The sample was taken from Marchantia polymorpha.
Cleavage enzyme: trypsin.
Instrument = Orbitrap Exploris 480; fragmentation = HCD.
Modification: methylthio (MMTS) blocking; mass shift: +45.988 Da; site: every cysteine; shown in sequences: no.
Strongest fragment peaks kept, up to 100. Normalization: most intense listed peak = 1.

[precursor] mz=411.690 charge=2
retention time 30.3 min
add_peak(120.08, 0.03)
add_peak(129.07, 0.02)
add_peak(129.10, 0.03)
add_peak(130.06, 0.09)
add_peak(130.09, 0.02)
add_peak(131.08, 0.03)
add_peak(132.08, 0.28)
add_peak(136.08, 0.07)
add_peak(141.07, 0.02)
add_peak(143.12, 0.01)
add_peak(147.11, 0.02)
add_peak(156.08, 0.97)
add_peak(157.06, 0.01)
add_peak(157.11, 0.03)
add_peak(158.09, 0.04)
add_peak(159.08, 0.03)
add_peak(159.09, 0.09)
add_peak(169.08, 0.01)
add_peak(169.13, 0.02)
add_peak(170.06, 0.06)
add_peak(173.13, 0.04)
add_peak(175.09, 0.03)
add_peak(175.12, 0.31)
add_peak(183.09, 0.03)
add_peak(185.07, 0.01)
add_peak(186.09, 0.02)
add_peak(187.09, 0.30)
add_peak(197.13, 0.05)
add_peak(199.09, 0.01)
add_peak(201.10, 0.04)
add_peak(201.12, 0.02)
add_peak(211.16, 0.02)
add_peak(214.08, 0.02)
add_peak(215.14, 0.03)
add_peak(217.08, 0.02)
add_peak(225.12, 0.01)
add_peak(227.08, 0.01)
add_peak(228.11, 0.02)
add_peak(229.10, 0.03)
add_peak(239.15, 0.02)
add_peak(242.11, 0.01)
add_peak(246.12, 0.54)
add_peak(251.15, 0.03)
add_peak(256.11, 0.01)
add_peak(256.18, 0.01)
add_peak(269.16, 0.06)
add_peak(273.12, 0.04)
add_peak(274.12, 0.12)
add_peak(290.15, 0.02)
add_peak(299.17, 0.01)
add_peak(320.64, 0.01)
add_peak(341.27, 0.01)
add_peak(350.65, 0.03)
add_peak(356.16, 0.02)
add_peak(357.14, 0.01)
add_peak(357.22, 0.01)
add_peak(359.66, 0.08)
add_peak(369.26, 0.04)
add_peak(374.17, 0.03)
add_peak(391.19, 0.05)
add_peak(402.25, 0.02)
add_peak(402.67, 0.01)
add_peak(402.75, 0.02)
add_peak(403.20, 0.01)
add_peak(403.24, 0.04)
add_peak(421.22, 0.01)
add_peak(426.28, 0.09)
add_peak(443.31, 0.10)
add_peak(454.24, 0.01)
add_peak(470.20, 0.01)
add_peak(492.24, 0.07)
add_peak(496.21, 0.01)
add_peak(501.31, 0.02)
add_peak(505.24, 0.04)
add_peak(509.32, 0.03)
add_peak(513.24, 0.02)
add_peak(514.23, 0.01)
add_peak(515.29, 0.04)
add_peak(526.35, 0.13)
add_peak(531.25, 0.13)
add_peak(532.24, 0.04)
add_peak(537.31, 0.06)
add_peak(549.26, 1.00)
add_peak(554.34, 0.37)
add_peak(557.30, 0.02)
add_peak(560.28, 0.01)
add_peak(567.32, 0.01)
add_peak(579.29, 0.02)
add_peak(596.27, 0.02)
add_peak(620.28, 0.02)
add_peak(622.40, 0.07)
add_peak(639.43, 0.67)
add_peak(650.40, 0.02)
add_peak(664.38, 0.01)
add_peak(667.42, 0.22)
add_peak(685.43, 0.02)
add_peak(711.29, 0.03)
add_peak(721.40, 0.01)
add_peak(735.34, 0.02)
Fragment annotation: 175.12 [y(1) +R], 290.15 [y(2) +D], 391.19 [y(3) +T], 492.24 [y(4) +T], 549.26 [y(5) +G], 735.34 [y(6) +W], 274.12 [b(2) +SW], 157.11 [y(1)-H2O], 158.09 [y(1)-NH3], 273.12 [y(2)-NH3], 374.17 [y(3)-NH3], 531.25 [y(5)-H2O], 532.24 [y(5)-NH3], 359.66 [y(6)-NH3^2+], 256.11 [b(2)-H2O], 246.12 [a(2)], 159.09 [imm W]
Possible peptides:
#1 SWGTTDR, 99%
Modifications: none
Calculated monoisotopic mass: 821.3668 Da
Bond coverage: 6 of 6
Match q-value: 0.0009
Neutral mass: 821.365 Da
Peptide ends: one end was not made by the enzyme
Stretches of unproven order: none